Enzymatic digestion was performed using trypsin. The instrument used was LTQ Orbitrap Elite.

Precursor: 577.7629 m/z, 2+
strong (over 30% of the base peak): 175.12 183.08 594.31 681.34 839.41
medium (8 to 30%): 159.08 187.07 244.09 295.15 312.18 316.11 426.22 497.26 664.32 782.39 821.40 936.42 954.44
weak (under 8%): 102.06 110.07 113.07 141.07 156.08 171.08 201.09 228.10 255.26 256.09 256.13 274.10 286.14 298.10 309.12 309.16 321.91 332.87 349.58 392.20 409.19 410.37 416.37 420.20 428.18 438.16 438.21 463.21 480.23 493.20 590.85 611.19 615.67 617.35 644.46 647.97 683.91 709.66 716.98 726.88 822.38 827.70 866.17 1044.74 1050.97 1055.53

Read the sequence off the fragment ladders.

The neutral mass of the precursor (m/z 577.7629, 2+) is 1153.511 Da.

y series, reading in from the C-terminus, initial value water plus a proton (19.018):
y1 175.12: +156.10 = R
y2 312.18: +137.06 = H
y3 426.22: +114.04 = N
y4 497.26: +71.04 = A
y5 594.31: +97.05 = P
y6 681.34: +87.03 = S
y7 782.39: +101.05 = T
y8 839.41: +57.02 = G
y9 954.44: +115.03 = D
What is left from the last y ion to MH+: 200.08 = a gap, perhaps A + E

b series | from N-terminus | start H+ (1.007):
b2 201.09: +200.08 = a gap, perhaps A + E
b3 316.11: +115.02 = D

Together the steps give [gap 200.08]DGTSPANHR, with each open stretch written as its mass.

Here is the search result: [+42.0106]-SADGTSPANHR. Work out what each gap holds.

- [+42.0106]-SA: calculated 200.080, observed 200.08
Its calculated mass is 1153.511 Da, and the precursor gives 1153.511.

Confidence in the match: 99%
Fragment ions: a1 at 102.06 | imm. H at 110.07 | int. GT-18 at 141.07 | int. GT at 159.08 | y1 at 175.12 | b2-18 at 183.08 | int. AD at 187.07 | b2 at 201.09 | int. ADG at 244.09 | int. DGT-18 at 256.09 | int. SPA at 256.13 | int. DGT at 274.10 | int. TSP at 286.14 | y2-17 at 295.15 | b3-18 at 298.10 | y2 at 312.18 | b3 at 316.11 | y3-17 at 409.19 | int. PANH at 420.20 | y3 at 426.22 | y4-17 at 480.23 | y4 at 497.26 | y5 at 594.31 | y6-17 at 664.32 | y6 at 681.34 | y7 at 782.39 | y8-18 at 821.40 | y8-17 at 822.38 | y8 at 839.41 | y9-18 at 936.42 | y9 at 954.44